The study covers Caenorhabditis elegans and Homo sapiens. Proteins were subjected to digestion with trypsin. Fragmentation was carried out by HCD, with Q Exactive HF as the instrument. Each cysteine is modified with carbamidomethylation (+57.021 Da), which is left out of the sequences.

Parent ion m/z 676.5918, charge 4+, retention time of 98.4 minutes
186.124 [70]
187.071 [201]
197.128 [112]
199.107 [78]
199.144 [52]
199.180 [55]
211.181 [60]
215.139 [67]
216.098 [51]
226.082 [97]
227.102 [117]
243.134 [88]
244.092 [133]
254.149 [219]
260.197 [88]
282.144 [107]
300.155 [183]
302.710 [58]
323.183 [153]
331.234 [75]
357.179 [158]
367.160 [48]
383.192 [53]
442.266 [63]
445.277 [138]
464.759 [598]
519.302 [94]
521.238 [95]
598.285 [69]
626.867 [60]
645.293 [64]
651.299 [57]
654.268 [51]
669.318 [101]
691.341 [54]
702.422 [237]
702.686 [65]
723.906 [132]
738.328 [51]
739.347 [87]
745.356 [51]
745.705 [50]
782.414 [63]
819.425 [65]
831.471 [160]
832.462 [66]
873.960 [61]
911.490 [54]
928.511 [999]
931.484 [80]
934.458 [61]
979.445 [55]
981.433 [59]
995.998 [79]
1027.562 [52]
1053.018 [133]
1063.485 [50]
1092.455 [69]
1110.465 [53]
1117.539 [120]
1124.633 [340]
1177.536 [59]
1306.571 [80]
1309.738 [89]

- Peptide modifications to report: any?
  No, none to report.

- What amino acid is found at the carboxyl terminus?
  K = lysine.

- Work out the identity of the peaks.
  - y2, 260.197
- y3, 331.234
- y4, 445.277
- y7, 702.422
- y8, 831.471
- y9, 928.511
- y9^2, 464.759
- y10, 1027.562
- y11, 1124.633
- y12^2, 626.867
- y13, 1309.738
- y14^2, 723.906
- y16^2, 873.960
- y17^2, 931.484
- y18^2, 995.998
- y19^2, 1053.018
- y20^2, 1117.539
- y20^3, 745.356
- b3, 300.155
- b4, 357.179
- y9-NH3, 911.490
- b3-H2O, 282.144
- GK internal, 186.124
- EG internal, 187.071
- PV internal, 197.128
- PE-CO internal, 199.107
- IE-CO internal, 215.139
- EN-CO internal, 216.098
- EN-H2O internal, 226.082
- PE internal, 227.102
- IE internal, 243.134
- EN internal, 244.092
- HGK internal, 323.183
- VPEG internal, 383.192
- PEGTVN internal, 598.285

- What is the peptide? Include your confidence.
  GIEGIENEDNWHGKPVPEGTVNAIK
Estimated probability: 99%

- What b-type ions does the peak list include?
  b3 and b4.

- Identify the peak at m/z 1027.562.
  m/z 1027.562 is y10: the last 10 residues (VPEGTVNAIK), charge 1+.

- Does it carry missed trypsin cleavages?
  None present.